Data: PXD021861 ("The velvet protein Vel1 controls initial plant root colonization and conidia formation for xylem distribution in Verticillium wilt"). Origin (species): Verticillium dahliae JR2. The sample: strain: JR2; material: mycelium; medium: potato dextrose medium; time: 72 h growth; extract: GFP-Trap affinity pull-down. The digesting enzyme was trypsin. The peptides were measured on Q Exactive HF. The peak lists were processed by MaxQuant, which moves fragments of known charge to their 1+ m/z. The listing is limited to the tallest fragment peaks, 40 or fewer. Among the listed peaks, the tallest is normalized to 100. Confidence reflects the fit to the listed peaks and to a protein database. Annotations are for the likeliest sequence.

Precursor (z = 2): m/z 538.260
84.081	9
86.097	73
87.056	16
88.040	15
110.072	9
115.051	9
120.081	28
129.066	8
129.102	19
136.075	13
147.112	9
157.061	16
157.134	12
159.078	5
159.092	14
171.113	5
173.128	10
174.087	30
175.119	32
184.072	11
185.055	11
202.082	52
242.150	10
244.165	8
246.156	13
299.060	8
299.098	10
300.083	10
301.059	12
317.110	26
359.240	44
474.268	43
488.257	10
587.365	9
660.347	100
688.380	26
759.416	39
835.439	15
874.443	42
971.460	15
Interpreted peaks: 660.347: y5 | 86.097: Imm-L/I | 202.082: b2 | 359.240: y3 | 474.268: y4 | 874.443: y7 | 759.416: y6 | 175.119: y1 | 174.087: a2 | 317.110: b3 | 87.056: a1 | 88.040: Imm-D | 159.092: Imm-W | 246.156: y2 | 185.055: b2-NH3 | 184.072: b2-H2O | 299.098: b3-H2O | 300.083: b3-NH3
Top candidate: NSDVWDIAR, probability 99%
Mods: none
Theoretical neutral mass: 1074.5094 Da
Share of listed intensity explained: 69%
Backbone bonds with an ion: 7 of 8
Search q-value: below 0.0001
Order taken from the database: N1-S2